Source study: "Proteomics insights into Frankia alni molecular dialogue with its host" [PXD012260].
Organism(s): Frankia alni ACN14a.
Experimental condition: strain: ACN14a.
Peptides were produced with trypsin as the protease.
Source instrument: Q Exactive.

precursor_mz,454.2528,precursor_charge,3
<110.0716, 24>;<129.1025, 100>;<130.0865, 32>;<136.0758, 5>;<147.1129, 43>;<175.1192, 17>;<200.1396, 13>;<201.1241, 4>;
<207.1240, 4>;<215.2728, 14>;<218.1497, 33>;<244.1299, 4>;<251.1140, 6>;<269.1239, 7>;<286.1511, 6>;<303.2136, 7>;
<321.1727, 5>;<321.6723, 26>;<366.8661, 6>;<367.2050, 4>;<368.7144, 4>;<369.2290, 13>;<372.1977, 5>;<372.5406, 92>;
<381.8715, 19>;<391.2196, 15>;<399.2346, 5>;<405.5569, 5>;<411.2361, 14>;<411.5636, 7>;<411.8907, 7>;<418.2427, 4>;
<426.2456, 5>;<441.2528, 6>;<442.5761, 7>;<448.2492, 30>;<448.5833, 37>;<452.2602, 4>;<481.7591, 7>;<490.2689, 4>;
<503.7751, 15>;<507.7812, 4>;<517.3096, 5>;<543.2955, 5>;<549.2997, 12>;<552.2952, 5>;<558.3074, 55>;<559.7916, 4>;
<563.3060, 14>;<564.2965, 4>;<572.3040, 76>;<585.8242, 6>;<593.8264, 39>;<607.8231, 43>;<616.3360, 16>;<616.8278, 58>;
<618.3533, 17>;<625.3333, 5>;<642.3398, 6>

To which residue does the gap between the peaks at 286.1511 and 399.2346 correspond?
The spacing of 113.0835 matches leucine or isoleucine (L/I), whose residue mass is 113.0841.

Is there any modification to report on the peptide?
No.

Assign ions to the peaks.
147.11 = y1 +K, 218.15 = y2 +A, 452.26 = y4 +PH, 368.71 = y6^2 +RQ, 481.76 = y8^2 +PE, 411.24 = y10^3 +RI, 286.15 = b2 +ER, 399.23 = b3 +I, 625.33 = b5 +PE, 391.22 = b6^2 +R, 503.78 = b8^2 +QP, 572.30 = b9^2 +H, 607.82 = b10^2 +A, 129.10 = y1-H2O, 130.09 = y1-NH3, 200.14 = y2-H2O, 201.12 = y2-NH3, 269.12 = b2-NH3, 448.25 = precursor-H2O^3, 110.07 = Imm-H, 448.58 = precursor-H2O^3+i

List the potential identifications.
ERIPERQPHAK - secure, 99%